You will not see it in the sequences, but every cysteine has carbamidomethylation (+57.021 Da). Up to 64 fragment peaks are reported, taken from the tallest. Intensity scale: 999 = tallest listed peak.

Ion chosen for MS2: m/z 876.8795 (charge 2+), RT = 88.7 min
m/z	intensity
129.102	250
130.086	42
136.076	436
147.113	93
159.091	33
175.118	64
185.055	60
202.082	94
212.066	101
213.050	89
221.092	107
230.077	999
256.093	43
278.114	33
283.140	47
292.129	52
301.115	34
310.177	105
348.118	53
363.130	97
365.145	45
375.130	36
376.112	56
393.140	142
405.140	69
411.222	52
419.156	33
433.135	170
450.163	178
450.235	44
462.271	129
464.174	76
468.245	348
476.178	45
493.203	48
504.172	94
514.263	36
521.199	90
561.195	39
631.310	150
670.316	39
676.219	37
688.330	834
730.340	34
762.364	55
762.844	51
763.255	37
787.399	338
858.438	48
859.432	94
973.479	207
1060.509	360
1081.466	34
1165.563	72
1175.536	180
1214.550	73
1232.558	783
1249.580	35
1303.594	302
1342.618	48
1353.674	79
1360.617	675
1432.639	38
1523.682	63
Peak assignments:
mz,ion
230.08,b2
688.33,y6
1232.56,y11
1360.62,y13
136.08,Imm-Y
1060.51,y9
468.25,y4
787.40,y7
1303.59,y12
129.10,y1-H2O
973.48,y8
1175.54,y10
450.16,b4
433.14,b4-NH3
631.31,y5
393.14,b3
221.09,internal-YG
310.18,y2
212.07,b2-H2O
202.08,a2
504.17,b5-NH3
147.11,y1
521.20,b5
213.05,b2-NH3
1214.55,y11-H2O
1523.68,y14
376.11,b3-NH3
411.22,y3
292.13,internal-YGA
1342.62,y13-H2O
493.20,a5
365.15,a3
450.24,y4-H2O
130.09,y1-NH3
561.20,b6-NH3
670.32,y6-H2O
676.22,b7-NH3
763.26,b8-NH3
375.13,b3-H2O
301.12,internal-GAGD
159.09,Imm-W
278.11,internal-NY
Top hit: DNYGAGDSWVGYGTYK, very strong
PTMs: none
Formula: C79H105N19O27
Precursor mass error: +1.0 ppm
Share of listed intensity explained: 86%
Cleavages seen: 14 of 15

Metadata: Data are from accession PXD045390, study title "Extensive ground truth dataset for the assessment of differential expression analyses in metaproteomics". Proteins were digested with trypsin. Fragmentation: HCD; instrument: Orbitrap Exploris 480.